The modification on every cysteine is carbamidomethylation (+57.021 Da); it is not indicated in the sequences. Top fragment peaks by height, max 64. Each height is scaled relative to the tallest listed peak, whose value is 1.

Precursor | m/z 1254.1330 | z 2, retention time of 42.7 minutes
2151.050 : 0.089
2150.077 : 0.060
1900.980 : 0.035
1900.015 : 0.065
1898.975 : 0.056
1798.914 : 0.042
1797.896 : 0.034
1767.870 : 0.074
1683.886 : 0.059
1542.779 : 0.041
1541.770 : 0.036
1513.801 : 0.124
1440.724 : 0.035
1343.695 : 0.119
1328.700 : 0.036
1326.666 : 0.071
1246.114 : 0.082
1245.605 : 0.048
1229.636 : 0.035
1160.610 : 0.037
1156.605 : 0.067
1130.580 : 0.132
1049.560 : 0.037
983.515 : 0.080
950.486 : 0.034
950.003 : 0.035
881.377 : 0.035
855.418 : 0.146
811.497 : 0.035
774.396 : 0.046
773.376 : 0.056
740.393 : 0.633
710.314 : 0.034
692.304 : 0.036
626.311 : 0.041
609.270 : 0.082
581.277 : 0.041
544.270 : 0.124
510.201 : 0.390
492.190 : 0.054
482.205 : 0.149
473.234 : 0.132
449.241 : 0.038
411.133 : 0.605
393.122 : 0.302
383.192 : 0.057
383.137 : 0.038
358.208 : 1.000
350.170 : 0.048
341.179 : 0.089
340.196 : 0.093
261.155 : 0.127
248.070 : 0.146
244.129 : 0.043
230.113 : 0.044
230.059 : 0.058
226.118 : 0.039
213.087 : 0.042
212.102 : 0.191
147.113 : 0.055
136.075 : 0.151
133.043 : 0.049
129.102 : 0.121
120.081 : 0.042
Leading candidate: CSYVVTNGLGINVFKDPVADPNK
Confidence in the match: firm, 99%
Other possibilities: n/a
PTMs: only the fixed ones
Elemental formula: C111H175N29O35S
Calculated mass: 2506.2526 Da
Precursor mass error: -0.5 ppm
Protein: Nicotinamide phosphoribosyltransferase (NAMPT, P43490)
Location: 401-423
Neutral mass: 2506.251 Da
What each peak is:
ion	m/z
immonium F	120.081
y1-H2O+	129.102
a1+	133.043
immonium Y	136.075
y1+	147.113
internal PN	212.102
internal DP	213.087
b2-H2O+	230.059
y2-NH3+	244.129
b2+	248.070
y2+	261.155
y3-H2O+	340.196
y3-NH3+	341.179
internal SYV	350.170
y3+	358.208
a3+	383.137
internal DPVA	383.192
b3-H2O+	393.122
b3+	411.133
internal SYVV	449.241
y4+	473.234
a4+	482.205
b4-H2O+	492.190
b4+	510.201
y5+	544.270
a5+	581.277
b5+	609.270
y6-NH3+	626.311
b6-H2O+	692.304
b6+	710.314
y7+	740.393
y8+	855.418
b8+	881.377
y18++	950.003
y9+	983.515
y10+	1130.580
y12-NH3+	1326.666
y12+	1343.695
y14+	1513.801
b16+	1767.870
y18+	1898.975
b20+	2150.077

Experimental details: The sample originates from Homo sapiens. Experimental condition: run type: fraction series; strain: HCCLM3; material: cells; health: hepatocellular carcinoma; method: Q Exactive, data-dependent LC-MS/MS. The technique used to fragment the peptides was HCD.